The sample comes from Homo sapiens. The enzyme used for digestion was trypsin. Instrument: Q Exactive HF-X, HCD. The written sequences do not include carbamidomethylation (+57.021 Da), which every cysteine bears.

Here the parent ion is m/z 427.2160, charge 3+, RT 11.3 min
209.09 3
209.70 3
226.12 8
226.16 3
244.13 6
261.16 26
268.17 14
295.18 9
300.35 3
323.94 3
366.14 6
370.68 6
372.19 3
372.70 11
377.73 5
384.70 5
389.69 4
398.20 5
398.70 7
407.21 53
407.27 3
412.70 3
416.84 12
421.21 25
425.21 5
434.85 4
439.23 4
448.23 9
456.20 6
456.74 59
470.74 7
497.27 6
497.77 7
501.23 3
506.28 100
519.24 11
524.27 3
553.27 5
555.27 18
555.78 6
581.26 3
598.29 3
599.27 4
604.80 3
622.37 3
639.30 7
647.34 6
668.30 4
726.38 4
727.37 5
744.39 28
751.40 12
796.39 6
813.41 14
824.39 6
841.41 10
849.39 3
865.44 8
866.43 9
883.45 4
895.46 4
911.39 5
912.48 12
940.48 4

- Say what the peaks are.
  261.16 [y2]; 519.24 [y4]; 647.34 [y5]; 744.39 [y6]; 372.70 [y6^2+]; 911.39 [y7]; 456.20 [y7^2+]; 555.27 [y9^2+]; 604.80 [y10^2+]; 244.13 [y2-NH3]; 372.19 [y3-H2O]; 501.23 [y4-H2O]; 726.38 [y6-H2O]; 727.37 [y6-NH3]; 813.41 [y7-H3PO4]; 407.21 [y7-H3PO4^2+]; 912.48 [y8-H3PO4]; 456.74 [y8-H3PO4^2+]; 506.28 [y9-H3PO4^2+]; 421.21 [precursor-H2O^3+]; 226.16 [int(PK)]; 366.14 [int(VVS[Phospho])]; 598.29 [int(PKEEN)]

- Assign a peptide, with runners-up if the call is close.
  AVVVS[Phospho]PKEENK 0.99